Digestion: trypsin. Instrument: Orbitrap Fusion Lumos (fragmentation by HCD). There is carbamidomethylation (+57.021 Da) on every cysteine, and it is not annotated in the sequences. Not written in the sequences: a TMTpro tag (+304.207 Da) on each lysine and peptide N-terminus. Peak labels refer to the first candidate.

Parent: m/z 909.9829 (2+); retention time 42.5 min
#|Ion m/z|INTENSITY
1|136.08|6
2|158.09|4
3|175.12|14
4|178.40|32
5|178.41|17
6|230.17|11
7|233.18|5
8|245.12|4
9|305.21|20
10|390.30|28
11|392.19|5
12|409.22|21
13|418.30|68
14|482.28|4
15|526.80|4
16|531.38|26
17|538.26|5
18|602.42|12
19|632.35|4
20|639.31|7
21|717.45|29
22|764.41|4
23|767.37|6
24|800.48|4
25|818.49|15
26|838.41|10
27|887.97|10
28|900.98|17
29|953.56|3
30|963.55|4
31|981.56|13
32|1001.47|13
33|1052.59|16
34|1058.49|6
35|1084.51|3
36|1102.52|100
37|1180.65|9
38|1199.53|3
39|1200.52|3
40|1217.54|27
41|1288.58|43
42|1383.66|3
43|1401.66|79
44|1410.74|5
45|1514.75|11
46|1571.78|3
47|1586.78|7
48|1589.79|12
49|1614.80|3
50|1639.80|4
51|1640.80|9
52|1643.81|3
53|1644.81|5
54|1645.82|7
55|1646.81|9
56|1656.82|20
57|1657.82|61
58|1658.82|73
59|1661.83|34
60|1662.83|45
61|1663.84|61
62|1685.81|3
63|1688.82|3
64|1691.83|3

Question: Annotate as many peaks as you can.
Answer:
mz,ion
175.12,y(1)
409.22,y(3)
538.26,y(4)
639.31,y(5)
767.37,y(6)
838.41,y(7)
1001.47,y(8)
1102.52,y(9)
1217.54,y(10)
1288.58,y(11)
1401.66,y(12)
418.30,b(1)
531.38,b(2)
602.42,b(3)
717.45,b(4)
818.49,b(5)
981.56,b(6)
1052.59,b(7)
1180.65,b(8)
1410.74,b(10)
158.09,y(1)-NH3
245.12,y(2)-NH3
392.19,y(3)-NH3
1084.51,y(9)-H2O
1199.53,y(10)-H2O
1200.52,y(10)-NH3
1383.66,y(12)-H2O
800.48,b(5)-H2O
963.55,b(6)-H2O
390.30,a(1)
953.56,a(6)
900.98,p-H2O^2+
136.08,imm. Y
305.21,tag ion

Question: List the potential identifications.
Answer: ILADTYAQTEFSR
Assignment confidence: 0.99

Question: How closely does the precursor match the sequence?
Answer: Theory gives m/z 909.9815; the error is then +1.6 ppm.

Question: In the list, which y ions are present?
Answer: y1, y3, y4, y5, y6, y7, y8, y9, y10, y11 and y12.